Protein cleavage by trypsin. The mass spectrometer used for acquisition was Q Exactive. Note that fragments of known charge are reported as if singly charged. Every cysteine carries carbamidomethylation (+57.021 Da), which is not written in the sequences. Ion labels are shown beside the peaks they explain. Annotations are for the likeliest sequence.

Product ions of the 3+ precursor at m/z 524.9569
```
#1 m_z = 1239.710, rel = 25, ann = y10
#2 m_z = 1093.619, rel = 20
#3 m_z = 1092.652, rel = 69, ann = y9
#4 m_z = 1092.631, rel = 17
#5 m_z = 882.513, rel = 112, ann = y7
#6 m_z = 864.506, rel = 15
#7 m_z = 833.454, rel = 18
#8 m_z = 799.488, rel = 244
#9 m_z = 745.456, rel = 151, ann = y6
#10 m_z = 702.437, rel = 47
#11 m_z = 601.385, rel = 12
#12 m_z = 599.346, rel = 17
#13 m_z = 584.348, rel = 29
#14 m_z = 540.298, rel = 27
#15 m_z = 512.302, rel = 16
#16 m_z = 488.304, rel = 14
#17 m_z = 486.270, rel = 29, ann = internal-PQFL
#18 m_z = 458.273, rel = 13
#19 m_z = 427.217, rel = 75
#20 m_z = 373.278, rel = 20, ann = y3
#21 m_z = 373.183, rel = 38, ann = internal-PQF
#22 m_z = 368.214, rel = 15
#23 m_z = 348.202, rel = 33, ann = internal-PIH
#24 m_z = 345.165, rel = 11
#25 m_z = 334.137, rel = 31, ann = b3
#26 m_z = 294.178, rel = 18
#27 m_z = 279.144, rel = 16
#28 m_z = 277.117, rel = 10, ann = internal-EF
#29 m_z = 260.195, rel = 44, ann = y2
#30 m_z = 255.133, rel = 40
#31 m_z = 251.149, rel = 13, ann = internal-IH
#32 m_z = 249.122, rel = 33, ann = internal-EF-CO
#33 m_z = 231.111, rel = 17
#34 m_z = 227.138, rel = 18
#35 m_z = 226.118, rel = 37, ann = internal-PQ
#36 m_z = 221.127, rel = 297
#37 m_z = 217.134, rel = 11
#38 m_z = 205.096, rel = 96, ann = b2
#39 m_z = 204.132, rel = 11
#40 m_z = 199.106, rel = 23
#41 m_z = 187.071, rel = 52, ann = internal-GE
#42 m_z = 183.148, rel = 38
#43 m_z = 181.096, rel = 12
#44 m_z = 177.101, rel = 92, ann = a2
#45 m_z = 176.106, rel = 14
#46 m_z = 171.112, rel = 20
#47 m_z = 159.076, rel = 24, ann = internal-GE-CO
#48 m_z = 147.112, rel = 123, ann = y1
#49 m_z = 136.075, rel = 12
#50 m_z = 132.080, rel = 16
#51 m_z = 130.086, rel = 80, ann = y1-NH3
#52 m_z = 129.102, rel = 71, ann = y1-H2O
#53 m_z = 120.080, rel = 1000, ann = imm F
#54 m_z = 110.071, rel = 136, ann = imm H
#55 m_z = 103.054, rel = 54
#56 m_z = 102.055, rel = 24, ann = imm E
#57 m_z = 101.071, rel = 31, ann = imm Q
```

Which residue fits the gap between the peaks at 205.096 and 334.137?
Gap of 129.041 observed, consistent with residue mass 129.043 for glutamate (E).

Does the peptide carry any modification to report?
None to report.

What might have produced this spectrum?
FGEFPIHPQFLIK
Match probability: 0.99

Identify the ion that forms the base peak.
m/z 120.080 = imm F; the immonium ion of phenylalanine.

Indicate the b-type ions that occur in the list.
b2 and b3.

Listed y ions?
y1, y2, y3, y6, y7, y9 and y10.

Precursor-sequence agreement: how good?
Compared with the calculated m/z (524.9573), the error amounts to -0.7 ppm.